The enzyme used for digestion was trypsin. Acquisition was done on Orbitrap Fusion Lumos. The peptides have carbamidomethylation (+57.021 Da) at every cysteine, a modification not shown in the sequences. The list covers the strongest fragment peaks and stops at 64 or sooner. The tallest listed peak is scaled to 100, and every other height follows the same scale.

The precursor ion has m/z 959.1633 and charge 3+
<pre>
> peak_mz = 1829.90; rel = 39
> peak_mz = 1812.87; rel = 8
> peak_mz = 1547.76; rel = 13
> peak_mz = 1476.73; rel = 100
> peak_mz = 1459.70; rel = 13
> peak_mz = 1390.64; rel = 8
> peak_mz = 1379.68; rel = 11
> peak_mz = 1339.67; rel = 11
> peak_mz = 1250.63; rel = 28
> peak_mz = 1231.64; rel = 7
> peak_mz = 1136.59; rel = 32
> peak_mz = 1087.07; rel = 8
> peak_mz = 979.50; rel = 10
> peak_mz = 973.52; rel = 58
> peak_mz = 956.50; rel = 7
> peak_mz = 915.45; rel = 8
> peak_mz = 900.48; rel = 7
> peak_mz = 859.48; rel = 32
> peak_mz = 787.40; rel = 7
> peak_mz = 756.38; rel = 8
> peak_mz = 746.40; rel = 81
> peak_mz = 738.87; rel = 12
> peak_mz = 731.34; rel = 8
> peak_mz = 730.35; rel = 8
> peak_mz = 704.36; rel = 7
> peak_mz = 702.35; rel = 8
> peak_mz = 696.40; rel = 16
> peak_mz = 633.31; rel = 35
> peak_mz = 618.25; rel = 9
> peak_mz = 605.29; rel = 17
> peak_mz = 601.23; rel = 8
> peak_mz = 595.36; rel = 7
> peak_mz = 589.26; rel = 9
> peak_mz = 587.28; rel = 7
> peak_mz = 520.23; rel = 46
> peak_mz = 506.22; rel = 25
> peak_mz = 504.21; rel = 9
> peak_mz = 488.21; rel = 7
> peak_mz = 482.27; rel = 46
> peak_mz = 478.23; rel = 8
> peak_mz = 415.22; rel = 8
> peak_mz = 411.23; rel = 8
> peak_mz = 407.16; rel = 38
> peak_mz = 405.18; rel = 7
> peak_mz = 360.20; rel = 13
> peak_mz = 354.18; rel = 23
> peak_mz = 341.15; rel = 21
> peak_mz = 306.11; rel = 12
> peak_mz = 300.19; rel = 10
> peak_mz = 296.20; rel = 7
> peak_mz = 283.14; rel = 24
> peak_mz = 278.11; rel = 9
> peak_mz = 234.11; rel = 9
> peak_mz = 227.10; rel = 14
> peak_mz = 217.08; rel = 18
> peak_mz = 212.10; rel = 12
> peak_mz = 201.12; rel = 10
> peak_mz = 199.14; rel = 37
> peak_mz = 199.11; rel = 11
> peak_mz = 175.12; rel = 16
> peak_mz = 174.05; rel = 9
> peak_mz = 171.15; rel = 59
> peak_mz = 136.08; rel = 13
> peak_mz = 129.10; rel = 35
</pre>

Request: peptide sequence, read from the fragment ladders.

Precursor m/z 959.1633 at 3+ works out to 2874.468 Da neutral mass.

y series, C-terminal end first, starting from the mass of water plus a proton (19.018):
y1 175.12: +156.10 = R
y3 360.20: +185.08 = tentatively A + N, or G + Q, order unknown
y4 520.23: +160.03 = C(+57.02)
y5 633.31: +113.08 = L/I
y6 746.40: +113.09 = L/I
y7 859.48: +113.08 = L/I
y8 973.52: +114.04 = N
y9 1136.59: +163.07 = Y
y10 1250.63: +114.04 = N
y11 1379.68: +129.05 = E
y12 1476.73: +97.05 = P
y13 1547.76: +71.03 = A
y? 1829.90: +282.14 = an unassigned stretch
Interval from the last y ion to the full peptide (MH+): 1045.58 = an unassigned stretch

Reading the b ions from the N-terminus, with a proton (1.007) as the start:
b2 199.14: +198.13 = a gap consistent with V + V
b3 300.19: +101.05 = T
b4 415.22: +115.03 = D
b5 605.29: +190.07 = W(+3.99)
b6 704.36: +99.07 = V

Given the precursor mass, the b ion at 704.36 and the y ion at 1829.90 break bonds that are 342.22 apart: an unassigned stretch

Partial sequence: {198.13}TDW[Trp->Kynurenin]V{342.22}{282.14}APENYNLLLC{185.08}R. Each L may be isoleucine.

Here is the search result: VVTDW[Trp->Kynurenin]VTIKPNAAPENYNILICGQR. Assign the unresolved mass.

198.13 = VV (calculated 198.137)
342.22 = TIK (calculated 342.227)
282.14 = PNA (calculated 282.133)
185.08 = GQ (calculated 185.080)
The peptide's calculated mass is 2874.470 Da.

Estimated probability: 90%
Assigned peaks: 136.08 -> imm(Y), 171.15 -> a(2), 175.12 -> y(1), 199.11 -> int PE-CO, 199.14 -> b(2), 201.12 -> int VT, 212.10 -> int PN, 217.08 -> int TD, 227.10 -> int PE, 278.11 -> int NY, 283.14 -> int PNA, 300.19 -> b(3), 306.11 -> int DW[Trp->Kynurenin], 341.15 -> int PEN, 354.18 -> int PNAA, 360.20 -> y(3), 405.18 -> int DW[Trp->Kynurenin]V, 407.16 -> int TDW[Trp->Kynurenin], 411.23 -> int KPNA, 415.22 -> b(4), 504.21 -> int PENY, 506.22 -> int VTDW[Trp->Kynurenin], 520.23 -> y(4), 587.28 -> b(5)-H2O, 605.29 -> b(5), 618.25 -> int PENYN, 633.31 -> y(5), 704.36 -> b(6), 730.35 -> y(12)-NH3++, 731.34 -> int PENYNI, 738.87 -> y(12)++, 746.40 -> y(6), 787.40 -> b(7)-H2O, 859.48 -> y(7), 900.48 -> b(8)-H2O, 915.45 -> y(16)++, 956.50 -> y(8)-NH3, 973.52 -> y(8), 979.50 -> y(17)++, 1136.59 -> y(9), 1250.63 -> y(10), 1379.68 -> y(11), 1459.70 -> y(12)-NH3, 1476.73 -> y(12), 1547.76 -> y(13), 1812.87 -> y(16)-NH3, 1829.90 -> y(16)